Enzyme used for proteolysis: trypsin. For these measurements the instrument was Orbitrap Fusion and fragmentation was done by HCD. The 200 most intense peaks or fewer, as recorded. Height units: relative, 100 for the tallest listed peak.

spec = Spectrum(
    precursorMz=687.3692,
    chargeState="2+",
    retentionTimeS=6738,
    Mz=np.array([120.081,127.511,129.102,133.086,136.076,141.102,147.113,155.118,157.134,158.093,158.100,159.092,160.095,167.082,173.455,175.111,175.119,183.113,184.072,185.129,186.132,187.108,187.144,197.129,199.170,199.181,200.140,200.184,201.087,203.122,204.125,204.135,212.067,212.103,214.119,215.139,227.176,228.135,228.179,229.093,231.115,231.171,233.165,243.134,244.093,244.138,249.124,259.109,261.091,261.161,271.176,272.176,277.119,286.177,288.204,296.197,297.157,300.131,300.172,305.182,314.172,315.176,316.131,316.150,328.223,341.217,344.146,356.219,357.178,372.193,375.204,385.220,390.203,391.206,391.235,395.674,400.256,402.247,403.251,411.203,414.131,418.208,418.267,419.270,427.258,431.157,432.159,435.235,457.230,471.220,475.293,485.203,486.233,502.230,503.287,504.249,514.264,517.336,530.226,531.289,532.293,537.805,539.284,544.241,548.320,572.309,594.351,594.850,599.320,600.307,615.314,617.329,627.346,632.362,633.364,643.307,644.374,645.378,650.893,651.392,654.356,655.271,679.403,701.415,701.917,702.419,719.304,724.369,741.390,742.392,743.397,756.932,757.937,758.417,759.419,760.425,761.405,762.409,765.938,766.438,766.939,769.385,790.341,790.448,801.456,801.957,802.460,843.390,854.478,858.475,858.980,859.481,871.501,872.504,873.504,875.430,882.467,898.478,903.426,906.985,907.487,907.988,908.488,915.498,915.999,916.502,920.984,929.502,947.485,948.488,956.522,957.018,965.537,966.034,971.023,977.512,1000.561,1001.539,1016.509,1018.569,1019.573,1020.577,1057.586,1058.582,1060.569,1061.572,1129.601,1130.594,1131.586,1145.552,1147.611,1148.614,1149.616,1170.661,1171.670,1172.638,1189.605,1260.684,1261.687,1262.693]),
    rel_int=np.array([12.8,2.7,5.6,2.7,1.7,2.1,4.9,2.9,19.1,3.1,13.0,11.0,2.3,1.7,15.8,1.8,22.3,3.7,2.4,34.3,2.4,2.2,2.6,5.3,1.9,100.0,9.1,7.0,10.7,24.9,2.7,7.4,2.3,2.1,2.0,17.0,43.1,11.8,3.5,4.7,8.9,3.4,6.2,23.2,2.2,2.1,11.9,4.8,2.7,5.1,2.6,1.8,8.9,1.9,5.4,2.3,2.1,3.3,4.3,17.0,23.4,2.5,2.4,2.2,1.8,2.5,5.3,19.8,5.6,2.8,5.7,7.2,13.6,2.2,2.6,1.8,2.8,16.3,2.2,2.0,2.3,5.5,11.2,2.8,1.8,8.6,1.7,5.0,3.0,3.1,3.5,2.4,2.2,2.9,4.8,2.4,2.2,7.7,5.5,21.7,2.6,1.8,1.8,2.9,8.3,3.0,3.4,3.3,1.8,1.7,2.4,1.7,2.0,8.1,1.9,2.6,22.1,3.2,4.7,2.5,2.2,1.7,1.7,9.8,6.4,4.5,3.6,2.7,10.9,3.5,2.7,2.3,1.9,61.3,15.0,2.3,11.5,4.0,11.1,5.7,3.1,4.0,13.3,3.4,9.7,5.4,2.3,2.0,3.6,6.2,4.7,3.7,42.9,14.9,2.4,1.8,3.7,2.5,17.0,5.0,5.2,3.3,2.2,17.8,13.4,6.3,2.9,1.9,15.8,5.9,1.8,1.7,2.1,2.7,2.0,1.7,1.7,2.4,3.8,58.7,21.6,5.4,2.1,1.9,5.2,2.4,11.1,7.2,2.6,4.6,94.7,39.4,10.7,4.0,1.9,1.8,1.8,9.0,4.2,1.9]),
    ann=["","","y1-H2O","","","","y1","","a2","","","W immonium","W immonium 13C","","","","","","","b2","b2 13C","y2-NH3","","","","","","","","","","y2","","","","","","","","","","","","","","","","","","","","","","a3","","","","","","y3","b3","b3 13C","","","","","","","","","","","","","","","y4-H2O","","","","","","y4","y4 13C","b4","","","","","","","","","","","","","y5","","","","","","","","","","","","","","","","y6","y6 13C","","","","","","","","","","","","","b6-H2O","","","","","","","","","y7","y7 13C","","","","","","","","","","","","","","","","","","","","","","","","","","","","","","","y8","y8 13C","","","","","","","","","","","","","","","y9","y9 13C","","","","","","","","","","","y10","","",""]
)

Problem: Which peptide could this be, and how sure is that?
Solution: IAELWEDVLTGK
How sure: very strong
Probably mixed in: IIEFLNLENIR [z=2] - 175.119 [y1], 227.176 [b2], 288.204 [y2], 356.219 [b3], 402.247 [y3], 503.287 [b4], 531.289 [y4], 644.374 [y5], 758.417 [y6], 871.501 [y7], 1018.569 [y8], 1147.611 [y9]